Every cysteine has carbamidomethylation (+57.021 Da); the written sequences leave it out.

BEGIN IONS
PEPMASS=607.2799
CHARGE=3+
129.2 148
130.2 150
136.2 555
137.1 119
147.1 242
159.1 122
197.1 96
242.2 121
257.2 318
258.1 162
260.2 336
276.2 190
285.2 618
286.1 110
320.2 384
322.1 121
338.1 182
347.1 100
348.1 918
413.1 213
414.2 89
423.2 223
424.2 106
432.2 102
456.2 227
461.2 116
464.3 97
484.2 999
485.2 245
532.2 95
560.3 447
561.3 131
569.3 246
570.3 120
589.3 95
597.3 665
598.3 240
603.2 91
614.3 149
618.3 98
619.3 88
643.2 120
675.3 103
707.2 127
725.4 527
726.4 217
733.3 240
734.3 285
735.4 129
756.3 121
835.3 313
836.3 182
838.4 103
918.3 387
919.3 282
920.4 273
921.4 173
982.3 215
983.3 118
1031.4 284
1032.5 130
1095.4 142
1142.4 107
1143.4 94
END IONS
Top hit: HFAGALQIM(+15.99)CDHFEK
Confidence in the match: 99%
Mods: oxidation on M9
Molecular formula: C80H118N22O23S2
Error: -0.2 ppm
Share of listed intensity explained: 49%
Cleavages seen: 12 of 14
Protein's organism: Trichodesmium erythraeum
Order not shown by the fragments: H1-F2, A3-G4
Fragment assignments: y1 147.1; y2 276.2; y3 423.2; y4 560.3; y5 675.3; y6 835.3; y7 982.3; y8 1095.4; b2 285.2; b4 413.1; b5 484.2; b6 597.3; b7 725.4; b8 838.4; a2 257.2; a5 456.2; a6 569.3; b3-H2O or y5++ 338.1; b5 M+1 485.2; y4 M+1 561.3; b6 M+1 598.3; b7 M+1 726.4; y6 M+1 836.3; y7 M+1 983.3

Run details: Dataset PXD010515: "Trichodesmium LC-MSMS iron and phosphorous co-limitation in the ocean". The biological source of the sample is Trichodesmium erythraeum IMS101. Recorded for this sample: strain: IMS101. Peptides were produced with trypsin as the protease. The instrument in this experiment was Orbitrap Fusion. Fragments were measured at unit resolution, so match them within 0.5 m/z.